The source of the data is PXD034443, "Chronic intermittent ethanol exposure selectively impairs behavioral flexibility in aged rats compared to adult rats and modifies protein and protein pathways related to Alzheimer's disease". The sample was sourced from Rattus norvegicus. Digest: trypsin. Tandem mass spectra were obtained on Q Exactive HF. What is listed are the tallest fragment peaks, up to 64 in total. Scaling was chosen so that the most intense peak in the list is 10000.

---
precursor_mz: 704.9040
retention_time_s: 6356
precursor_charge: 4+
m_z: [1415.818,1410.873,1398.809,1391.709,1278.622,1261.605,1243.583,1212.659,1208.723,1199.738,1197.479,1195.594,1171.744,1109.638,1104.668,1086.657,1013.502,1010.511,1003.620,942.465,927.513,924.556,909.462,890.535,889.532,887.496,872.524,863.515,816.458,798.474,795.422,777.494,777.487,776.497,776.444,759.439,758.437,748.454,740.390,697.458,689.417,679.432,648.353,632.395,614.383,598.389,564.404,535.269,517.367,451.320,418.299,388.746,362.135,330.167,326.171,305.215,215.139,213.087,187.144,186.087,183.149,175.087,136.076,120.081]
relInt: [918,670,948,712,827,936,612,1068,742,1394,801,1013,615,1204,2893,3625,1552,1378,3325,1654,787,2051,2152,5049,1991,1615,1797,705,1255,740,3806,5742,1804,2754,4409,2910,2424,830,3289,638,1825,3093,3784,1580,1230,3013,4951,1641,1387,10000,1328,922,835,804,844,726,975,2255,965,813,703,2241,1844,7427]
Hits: {"[+304.2071]-LVDGSLLTLDTYLGQFPDIK[+304.2071]": 0.99}
Chemical formula: C118[13C]14H212N24[15N]4O38
Calculated monoisotopic mass: 2815.5868 Da
Error: +0.0 ppm
Explained intensity: 37%
Bonds covered: 10 of 19
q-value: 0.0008
From protein: Amphiphysin (Amph, O08838)
Taxon: Rattus norvegicus
Neutral mass: 2815.587 Da
Residues the ladder does not order: L7-F16
Peak assignments: 451.320 y1; 564.404 y2; 679.432 y3; 388.746 y4++; 418.299 b1; 517.367 b2; 632.395 b3; 689.417 b4; 776.444 b5; 889.532 b6; 614.383 b3-H2O; 758.437 b5-H2O; 748.454 a5; 326.171 PDI internal; 330.167 TLD internal; 120.081 imm. F; 136.076 imm. Y; 305.215 intact tag